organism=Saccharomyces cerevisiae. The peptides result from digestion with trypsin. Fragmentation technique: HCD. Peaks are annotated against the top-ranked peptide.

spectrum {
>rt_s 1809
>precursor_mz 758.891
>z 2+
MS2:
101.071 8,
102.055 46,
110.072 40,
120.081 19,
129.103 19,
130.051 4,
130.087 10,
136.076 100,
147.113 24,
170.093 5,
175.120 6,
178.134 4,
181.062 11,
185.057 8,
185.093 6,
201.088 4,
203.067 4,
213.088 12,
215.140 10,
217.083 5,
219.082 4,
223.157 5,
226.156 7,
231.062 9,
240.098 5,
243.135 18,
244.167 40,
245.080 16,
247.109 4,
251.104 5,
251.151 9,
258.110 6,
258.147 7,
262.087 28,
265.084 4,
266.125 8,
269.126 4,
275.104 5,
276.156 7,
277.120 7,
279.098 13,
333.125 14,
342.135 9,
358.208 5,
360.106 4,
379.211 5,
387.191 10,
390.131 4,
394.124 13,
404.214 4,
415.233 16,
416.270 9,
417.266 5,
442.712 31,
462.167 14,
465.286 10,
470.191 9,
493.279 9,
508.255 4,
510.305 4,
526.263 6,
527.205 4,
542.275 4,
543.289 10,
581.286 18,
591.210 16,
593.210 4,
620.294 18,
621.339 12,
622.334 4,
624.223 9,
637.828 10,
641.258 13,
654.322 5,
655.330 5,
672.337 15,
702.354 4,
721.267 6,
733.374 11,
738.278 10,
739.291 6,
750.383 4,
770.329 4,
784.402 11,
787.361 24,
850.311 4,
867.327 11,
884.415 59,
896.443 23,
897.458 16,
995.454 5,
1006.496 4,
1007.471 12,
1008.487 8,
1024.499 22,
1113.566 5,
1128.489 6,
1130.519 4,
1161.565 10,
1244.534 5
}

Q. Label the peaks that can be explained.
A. 147.113 = y1 +K | 276.156 = y2 +E | 404.214 = y3 +Q | 620.294 = y5 +SE | 733.374 = y6 +I | 896.443 = y7 +Y | 1024.499 = y8 +Q | 1161.565 = y9 +H | 581.286 = y9 2+ | 637.828 = y10 2+ +L | 702.354 = y11 2+ +E | 243.135 = b2 +LE | 493.279 = b4 +LH | 621.339 = b5 +Q | 784.402 = b6 +Y | 1113.566 = b9 +ISE | 129.103 = y1-H2O | 130.087 = y1-NH3 | 258.147 = y2-H2O | 387.191 = y3-NH3 | 1006.496 = y8-H2O | 1007.471 = y8-NH3 | 215.140 = a2 | 465.286 = a4 | 750.383 = p-NH3 2+ | 379.211 = int LHQ | 508.255 = int ELHQ | 542.275 = int LHQY | 101.071 = imm(Q) | 102.055 = imm(E) | 110.072 = imm(H) | 136.076 = imm(Y)

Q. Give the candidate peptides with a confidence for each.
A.
* LELHQYISEQEK | 0.99

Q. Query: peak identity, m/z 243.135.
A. Peak at m/z 243.135, assigned b2: the first 2 residues (LE), charge 1+.

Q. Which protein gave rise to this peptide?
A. Large ribosomal subunit protein bL27m (MRP7, P12687), residues 264 to 275.